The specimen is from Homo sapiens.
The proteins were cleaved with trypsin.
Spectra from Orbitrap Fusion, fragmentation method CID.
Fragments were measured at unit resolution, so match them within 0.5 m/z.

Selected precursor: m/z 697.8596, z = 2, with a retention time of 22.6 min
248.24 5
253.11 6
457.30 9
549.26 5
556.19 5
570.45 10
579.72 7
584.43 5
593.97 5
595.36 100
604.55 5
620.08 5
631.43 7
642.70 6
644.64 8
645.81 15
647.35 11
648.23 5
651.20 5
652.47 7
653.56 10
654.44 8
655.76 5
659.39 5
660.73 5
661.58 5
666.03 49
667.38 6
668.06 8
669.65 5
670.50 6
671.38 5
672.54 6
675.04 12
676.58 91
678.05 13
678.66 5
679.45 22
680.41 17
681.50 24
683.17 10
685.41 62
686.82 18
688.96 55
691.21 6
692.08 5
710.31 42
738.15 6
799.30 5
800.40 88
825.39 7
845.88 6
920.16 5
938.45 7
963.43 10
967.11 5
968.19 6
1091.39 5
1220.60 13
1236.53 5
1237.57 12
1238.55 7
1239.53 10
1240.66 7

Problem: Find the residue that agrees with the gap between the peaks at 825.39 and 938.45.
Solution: Taking the difference yields 113.06, in agreement with leucine or isoleucine (L/I), residue mass 113.08.

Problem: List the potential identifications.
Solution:
1. (+229.16)-GK(+42.01)LDDYQER | almost certain, 99%

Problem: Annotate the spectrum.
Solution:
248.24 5 none
253.11 6 none
457.30 9 b2
549.26 5 none
556.19 5 none
570.45 10 b3
579.72 7 none
584.43 5 none
593.97 5 none
595.36 100 y4
604.55 5 none
620.08 5 none
631.43 7 none
642.70 6 none
644.64 8 none
645.81 15 none
647.35 11 none
648.23 5 none
651.20 5 none
652.47 7 none
653.56 10 none
654.44 8 none
655.76 5 none
659.39 5 none
660.73 5 none
661.58 5 none
666.03 49 none
667.38 6 b4-H2O
668.06 8 none
669.65 5 none
670.50 6 none
671.38 5 none
672.54 6 none
675.04 12 none
676.58 91 none
678.05 13 none
678.66 5 none
679.45 22 none
680.41 17 none
681.50 24 none
683.17 10 none
685.41 62 b4
686.82 18 none
688.96 55 parent-H2O++
691.21 6 none
692.08 5 none
710.31 42 y5
738.15 6 none
799.30 5 none
800.40 88 b5
825.39 7 y6
845.88 6 none
920.16 5 none
938.45 7 y7
963.43 10 b6
967.11 5 none
968.19 6 none
1091.39 5 none
1220.60 13 b8
1236.53 5 none
1237.57 12 none
1238.55 7 none
1239.53 10 none
1240.66 7 none